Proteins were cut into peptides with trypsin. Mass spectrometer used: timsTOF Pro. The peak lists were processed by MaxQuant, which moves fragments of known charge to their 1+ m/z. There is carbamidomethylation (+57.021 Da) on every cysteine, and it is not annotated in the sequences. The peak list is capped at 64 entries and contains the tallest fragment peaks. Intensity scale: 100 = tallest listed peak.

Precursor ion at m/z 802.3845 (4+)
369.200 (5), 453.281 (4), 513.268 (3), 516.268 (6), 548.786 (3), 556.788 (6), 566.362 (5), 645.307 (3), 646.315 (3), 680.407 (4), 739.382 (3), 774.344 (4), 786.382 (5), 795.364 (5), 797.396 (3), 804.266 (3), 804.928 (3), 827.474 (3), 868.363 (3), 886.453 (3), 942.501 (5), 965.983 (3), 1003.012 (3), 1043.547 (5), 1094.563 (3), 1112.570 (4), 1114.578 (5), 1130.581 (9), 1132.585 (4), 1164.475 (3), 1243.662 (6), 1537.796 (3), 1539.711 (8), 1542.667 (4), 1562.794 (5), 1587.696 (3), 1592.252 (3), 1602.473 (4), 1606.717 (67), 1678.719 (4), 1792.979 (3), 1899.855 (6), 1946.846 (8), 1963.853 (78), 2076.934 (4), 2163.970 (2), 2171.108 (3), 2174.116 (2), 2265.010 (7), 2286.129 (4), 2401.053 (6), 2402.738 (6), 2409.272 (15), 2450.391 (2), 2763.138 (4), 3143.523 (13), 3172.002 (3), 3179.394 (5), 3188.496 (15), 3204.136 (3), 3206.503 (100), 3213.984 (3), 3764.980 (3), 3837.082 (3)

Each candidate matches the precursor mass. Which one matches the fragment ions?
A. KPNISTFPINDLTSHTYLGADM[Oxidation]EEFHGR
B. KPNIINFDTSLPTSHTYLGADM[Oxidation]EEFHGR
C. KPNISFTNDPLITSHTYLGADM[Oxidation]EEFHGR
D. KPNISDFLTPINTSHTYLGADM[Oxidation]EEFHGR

Answer: B (KPNIINFDTSLPTSHTYLGADM[Oxidation]EEFHGR).

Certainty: confident
Matched peaks: 3206.503: parent, 1963.853: y17, 1130.581: b10, 1539.711: y27(2+), 2265.010: y20, 1243.662: b11, 556.788: b10-H2O(2+), 516.268: y4, 1899.855: y17-CH4SO, 786.382: parent-CH4SO(4+), 942.501: b8, 566.362: b5, 1043.547: b9, 369.200: y3, 680.407: b6, 774.344: y6, 2286.129: b21, 2076.934: y18, 453.281: b4, 1678.719: y14, 1112.570: b10-H2O, 513.268: b9-H2O(2+), 827.474: b7, 1164.475: y10, 2171.108: b20, 645.307: y5, 2163.970: y19